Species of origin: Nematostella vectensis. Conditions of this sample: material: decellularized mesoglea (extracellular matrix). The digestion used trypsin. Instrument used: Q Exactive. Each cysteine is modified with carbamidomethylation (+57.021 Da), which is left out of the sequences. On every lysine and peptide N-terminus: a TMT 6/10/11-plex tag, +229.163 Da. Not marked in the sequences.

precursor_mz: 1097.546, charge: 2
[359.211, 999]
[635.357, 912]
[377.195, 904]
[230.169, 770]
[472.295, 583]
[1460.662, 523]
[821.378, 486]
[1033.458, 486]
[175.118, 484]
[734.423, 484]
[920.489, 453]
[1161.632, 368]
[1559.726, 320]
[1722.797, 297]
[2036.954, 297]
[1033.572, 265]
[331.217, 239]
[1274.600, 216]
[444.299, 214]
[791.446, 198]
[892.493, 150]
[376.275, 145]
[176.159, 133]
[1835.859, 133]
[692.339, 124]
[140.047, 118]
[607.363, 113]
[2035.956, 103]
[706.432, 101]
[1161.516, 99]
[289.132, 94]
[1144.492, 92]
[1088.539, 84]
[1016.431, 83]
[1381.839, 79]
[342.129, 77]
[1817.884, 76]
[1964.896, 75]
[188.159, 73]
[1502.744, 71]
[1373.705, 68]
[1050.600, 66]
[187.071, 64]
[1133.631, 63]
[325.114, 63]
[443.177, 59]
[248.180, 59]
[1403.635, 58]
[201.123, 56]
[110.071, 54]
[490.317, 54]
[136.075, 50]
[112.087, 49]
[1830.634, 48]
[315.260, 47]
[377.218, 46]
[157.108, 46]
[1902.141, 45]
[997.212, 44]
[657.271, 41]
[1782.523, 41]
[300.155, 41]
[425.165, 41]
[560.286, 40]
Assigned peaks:
175.12 → y1
377.20 → y3
692.34 → y6
821.38 → y7
1033.46 → y9
1161.52 → y10
1274.60 → y11
1403.64 → y12
1460.66 → y13
1559.73 → y14
1722.80 → y15
359.21 → b1
472.30 → b2
635.36 → b3
734.42 → b4
791.45 → b5
920.49 → b6
1033.57 → b7
1161.63 → b8
1373.71 → b10
1502.74 → b11
1817.88 → b14
157.11 → y1-H2O
289.13 → y2-NH3
1016.43 → y9-NH3
1144.49 → y10-NH3
331.22 → a1
444.30 → a2
607.36 → a3
706.43 → a4
892.49 → a6
1133.63 → a8
1088.54 → parent-H2O++
187.07 → internal-GE
201.12 → internal-TV
300.16 → internal-GEL
342.13 → internal-PDE
443.18 → internal-PDET
657.27 → internal-PDETVD
112.09 → imm(R-NH3)
136.08 → imm(Y)
230.17 → intact tag
Possible sequences:
1. EIYVGELQPDETVDAMR, 99%
PTMs: only the fixed ones; Theoretical neutral mass: 2193.0826 Da; Explained intensity: 86%; Backbone bonds with an ion: 12 of 16; From protein: non-specific serine/threonine protein kinase (NEMVEDRAFT_v1g117779, A7SGU2); Residues: 37-53; Species: Nematostella vectensis; Precursor neutral mass: 2193.077 Da